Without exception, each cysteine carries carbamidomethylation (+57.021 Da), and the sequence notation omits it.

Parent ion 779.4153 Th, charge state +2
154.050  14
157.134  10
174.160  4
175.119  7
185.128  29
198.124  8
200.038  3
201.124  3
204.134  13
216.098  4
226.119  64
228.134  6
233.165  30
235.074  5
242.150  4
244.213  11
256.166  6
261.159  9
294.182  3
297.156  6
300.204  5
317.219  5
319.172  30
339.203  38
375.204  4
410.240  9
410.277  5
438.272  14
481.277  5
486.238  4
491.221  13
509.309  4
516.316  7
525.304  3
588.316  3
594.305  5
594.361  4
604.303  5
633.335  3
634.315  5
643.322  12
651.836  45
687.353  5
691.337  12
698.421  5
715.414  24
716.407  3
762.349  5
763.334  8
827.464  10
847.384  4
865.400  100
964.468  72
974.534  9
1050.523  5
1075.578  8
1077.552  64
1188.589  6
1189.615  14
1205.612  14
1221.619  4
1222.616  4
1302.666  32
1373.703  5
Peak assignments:
mz,ion
175.119,y1
319.172,y3
491.221,y5
604.303,y6
691.337,y7
865.400,y9
964.468,y10
1077.552,y11
1205.612,y12
1302.666,y13
651.836,y13++
1373.703,y14
687.353,y14++
185.128,b2
256.166,b3
481.277,b5
594.361,b6
847.384,y9-H2O
1188.589,y12-NH3
594.305,y12-H2O++
643.322,y13-NH3++
157.134,a2
198.124,PQ-CO internal
201.124,SI internal
226.119,PQ internal
242.150,QL internal
297.156,APQ internal
339.203,PQL internal
410.240,APQL internal
438.272,PQLV internal
525.304,PQLVS internal
Best hit: LAAPQLVSSSIGDGSR
Estimated confidence: 99%
Mods: none; Mass error: +0.1 ppm; Share of listed intensity explained: 72%; Protein: 26S protease regulatory subunit, putative (EHI_053020, C4M3C0); Measured neutral mass: 1556.816 Da

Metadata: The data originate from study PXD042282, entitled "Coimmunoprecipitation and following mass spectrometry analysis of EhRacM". The sample was taken from Entamoeba histolytica HM-1:IMSS. The sample: strain: HM-1:IMSS; material: trophozoites; genotype: HA-EhRacM overexpression; treatment: DSP crosslinking; medium: BIS medium; extract: anti-HA co-immunoprecipitation eluate. The digest was prepared with trypsin. The mass spectrometer was Orbitrap Fusion Lumos.